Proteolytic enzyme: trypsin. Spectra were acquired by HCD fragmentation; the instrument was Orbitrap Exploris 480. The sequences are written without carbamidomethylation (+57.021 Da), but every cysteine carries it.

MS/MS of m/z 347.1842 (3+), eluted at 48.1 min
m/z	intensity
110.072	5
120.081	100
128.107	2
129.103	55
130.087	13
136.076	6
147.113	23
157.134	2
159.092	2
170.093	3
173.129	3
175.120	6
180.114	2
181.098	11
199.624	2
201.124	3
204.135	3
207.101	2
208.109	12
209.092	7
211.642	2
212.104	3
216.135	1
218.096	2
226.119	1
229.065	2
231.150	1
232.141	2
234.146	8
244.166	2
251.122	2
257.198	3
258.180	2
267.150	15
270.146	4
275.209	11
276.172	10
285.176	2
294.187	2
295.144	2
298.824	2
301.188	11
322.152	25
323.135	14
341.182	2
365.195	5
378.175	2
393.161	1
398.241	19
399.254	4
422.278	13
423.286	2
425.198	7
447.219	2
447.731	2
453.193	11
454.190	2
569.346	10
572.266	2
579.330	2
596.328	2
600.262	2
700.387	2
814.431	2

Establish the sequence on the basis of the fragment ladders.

Converting the precursor at m/z 347.1842 (3+) to neutral mass gives 1038.531 Da.

Start at 19.018 (water plus a proton) and follow the y series from the C-terminus:
y1 147.113: +128.095 = K
y2 275.209: +128.096 = K
y3 422.278: +147.069 = F
y4 569.346: +147.068 = F
y5 700.387: +131.041 = M
y6 814.431: +114.044 = N
From the last y ion up to MH+: 225.11 = tentatively P + Q, order unknown

What the steps support is [225.11 Da]NMFFKK; they leave the rest open.

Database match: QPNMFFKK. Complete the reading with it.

- QP: calculated 225.111, observed 225.11
The whole peptide comes to 1038.532 Da, against 1038.531 measured.

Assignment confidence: 99%
Matched peaks: 120.081 [imm. F], 129.103 [y1-18], 130.087 [y1-17], 147.113 [y1], 208.109 [b2-18], 209.092 [b2-17], 211.642 [y3^2], 212.104 [int PN], 226.119 [b2], 257.198 [y2-18], 258.180 [y2-17], 267.150 [int FF-28], 275.209 [y2], 276.172 [int FK], 285.176 [y4^2], 295.144 [int FF], 322.152 [b3-18], 323.135 [b3-17], 341.182 [p-18^3], 393.161 [int NMF], 422.278 [y3], 447.219 [b7^2], 447.731 [y7-17^2], 453.193 [b4-18], 569.346 [y4], 600.262 [b5-18], 700.387 [y5], 814.431 [y6]